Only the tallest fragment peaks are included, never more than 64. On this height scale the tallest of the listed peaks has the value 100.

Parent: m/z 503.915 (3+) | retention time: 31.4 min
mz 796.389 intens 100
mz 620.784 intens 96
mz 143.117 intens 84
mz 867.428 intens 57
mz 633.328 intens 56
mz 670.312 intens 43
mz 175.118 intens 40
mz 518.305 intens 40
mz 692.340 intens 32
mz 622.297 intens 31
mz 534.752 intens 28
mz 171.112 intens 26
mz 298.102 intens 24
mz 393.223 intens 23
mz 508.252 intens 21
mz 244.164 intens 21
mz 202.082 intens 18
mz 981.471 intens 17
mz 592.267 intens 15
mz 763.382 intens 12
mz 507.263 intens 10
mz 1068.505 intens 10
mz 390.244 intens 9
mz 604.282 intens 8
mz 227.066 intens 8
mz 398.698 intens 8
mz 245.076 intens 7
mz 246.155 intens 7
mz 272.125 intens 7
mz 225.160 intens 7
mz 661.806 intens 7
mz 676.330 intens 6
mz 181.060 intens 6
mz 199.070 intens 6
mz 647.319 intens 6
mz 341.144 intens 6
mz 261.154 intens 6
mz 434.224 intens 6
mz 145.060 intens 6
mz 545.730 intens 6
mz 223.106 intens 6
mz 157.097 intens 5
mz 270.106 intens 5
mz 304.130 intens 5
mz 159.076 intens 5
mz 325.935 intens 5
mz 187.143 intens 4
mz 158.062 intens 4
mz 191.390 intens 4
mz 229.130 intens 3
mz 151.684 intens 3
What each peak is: 143.117 a2, 157.097 internal VG, 171.112 b2, 175.118 y1, 202.082 internal SN, 272.125 internal VGD, 390.244 y3, 398.698 y6^2+, 518.305 y4, 534.752 y9^2+, 592.267 y10^2+, 620.784 y11^2+, 633.328 y5, 661.806 y12-17^2+, 670.312 y12^2+, 796.389 y6, 867.428 y7, 981.471 y8, 1068.505 y9
Top hit: GIVGDSNAYDQSKR
Certainty: secure, 99%
Modifications: none
Monoisotopic mass: 1508.7219 Da
Explained intensity: 68%
Bonds covered: 11 of 13
Observed mass: 1508.723 Da
Order taken from the database: G1-I2, S12-K13
Further peaks fit a co-eluting peptide: EDAANNFAR [z=2] - 245.076 b2, 246.155 y2, 393.223 y3, 507.263 y4, 692.340 y6, 763.382 y7

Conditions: Source organism: Arabidopsis thaliana. The study maps the protein interaction landscape of the plant SnRK1 kinase complex in Arabidopsis. This part holds affinity purification–mass spectrometry runs of GSrhino-tagged SnRK1 subunits and interactors, expressed in cell cultures or seedlings, with some experiments using DSP cross-linking or digitonin. Peptides were produced with trypsin as the protease.